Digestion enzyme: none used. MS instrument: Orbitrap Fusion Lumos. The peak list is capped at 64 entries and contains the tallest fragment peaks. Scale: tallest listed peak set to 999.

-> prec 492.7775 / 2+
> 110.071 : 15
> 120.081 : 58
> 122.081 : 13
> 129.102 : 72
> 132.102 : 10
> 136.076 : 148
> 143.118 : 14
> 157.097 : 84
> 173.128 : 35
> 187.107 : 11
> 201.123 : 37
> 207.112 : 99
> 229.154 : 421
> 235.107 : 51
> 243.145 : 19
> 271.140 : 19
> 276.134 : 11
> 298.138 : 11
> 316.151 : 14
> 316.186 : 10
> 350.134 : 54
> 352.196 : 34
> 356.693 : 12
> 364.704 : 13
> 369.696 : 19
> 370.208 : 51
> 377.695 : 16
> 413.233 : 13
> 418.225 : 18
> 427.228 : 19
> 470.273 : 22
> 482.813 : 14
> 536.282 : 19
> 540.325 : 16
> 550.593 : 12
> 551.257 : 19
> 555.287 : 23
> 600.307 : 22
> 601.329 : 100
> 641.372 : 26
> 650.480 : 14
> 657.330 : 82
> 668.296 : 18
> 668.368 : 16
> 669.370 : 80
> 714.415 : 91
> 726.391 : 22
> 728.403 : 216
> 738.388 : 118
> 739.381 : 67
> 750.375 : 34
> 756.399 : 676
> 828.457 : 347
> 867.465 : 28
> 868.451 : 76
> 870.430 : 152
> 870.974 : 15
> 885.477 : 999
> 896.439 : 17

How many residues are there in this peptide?
A total of 9 residues.

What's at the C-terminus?
Leucine or isoleucine, written L/I.

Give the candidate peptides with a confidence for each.
VGNLRESPL
Certainty: 99%

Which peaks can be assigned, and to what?
ion	m/z
y(8)	885.477
b(7)	756.399
y(2)	229.154
y(7)	828.457
a(7)	728.403
b(7)-H2O	738.388
y(5)	601.329
y(6)	714.415
b(2)	157.097
b(6)	669.370
y(8)-NH3	868.451
a(2)	129.102
y(8)-H2O	867.465
a(6)	641.372
b(8)++	427.228
b(7)-H2O++	369.696
b(3)	271.140
a(3)	243.145
b(8)-H2O++	418.225
b(5)	540.325
y(3)	316.186
y(1)	132.102

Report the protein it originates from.
Cyclin-H (CCNH, P51946), residues 126 to 134.